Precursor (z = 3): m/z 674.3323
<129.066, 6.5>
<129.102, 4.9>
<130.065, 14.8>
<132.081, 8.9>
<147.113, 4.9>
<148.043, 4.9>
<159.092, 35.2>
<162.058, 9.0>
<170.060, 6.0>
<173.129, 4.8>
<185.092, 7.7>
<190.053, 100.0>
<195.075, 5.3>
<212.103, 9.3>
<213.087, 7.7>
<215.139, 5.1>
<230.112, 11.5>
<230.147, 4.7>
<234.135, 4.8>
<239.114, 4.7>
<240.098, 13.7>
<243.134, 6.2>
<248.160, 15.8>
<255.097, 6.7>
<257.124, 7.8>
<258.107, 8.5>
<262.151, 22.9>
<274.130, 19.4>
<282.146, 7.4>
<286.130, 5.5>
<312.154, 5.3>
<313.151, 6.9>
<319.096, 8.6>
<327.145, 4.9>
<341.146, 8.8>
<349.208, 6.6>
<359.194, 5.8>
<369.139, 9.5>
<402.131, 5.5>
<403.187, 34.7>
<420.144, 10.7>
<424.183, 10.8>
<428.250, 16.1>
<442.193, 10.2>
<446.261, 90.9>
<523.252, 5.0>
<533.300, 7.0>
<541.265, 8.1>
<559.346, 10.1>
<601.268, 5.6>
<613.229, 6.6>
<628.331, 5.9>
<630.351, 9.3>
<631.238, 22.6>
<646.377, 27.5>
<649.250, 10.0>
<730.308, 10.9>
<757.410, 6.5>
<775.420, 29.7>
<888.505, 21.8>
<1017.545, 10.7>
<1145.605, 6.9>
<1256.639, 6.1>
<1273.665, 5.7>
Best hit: [+42.0106]-M[+15.9949]ETQTVQQELESLPTTK, almost certain
PTMs: acetylation on the N-terminus and oxidation on M1
Calculated mass: 2019.9671 Da
Error: +4.0 ppm
Bond coverage: 15 of 16
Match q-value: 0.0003
Residues whose order the peaks leave open: Q4-T5
Peaks accounted for: 129.102 = y1-H2O, 147.113 = y1, 162.058 = a1, 190.053 = b1, 212.103 = internal TQ-H2O, 215.139 = internal EL-CO, 230.112 = internal TQ, 230.147 = y2-H2O, 240.098 = internal QE-H2O, 243.134 = internal EL, 248.160 = y2, 255.097 = b2-CH4SO, 257.124 = internal QQ, 258.107 = internal QE, 319.096 = b2, 349.208 = y3, 402.131 = b3-H2O, 420.144 = b3, 428.250 = y4-H2O, 446.261 = y4, 559.346 = y5, 628.331 = y11-H2O++, 631.238 = b5-H2O, 646.377 = y6, 649.250 = b5, 730.308 = b6-H2O, 757.410 = y7-H2O, 775.420 = y7, 888.505 = y8, 1017.545 = y9, 1145.605 = y10, 1256.639 = y11-NH3, 1273.665 = y11

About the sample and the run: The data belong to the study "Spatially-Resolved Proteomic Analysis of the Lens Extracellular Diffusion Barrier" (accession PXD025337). This sample is of Bos taurus origin. Recorded for this sample: material: lens cortex (laser capture microdissected). For digestion, trypsin was used. These are HCD spectra acquired on Q Exactive Plus.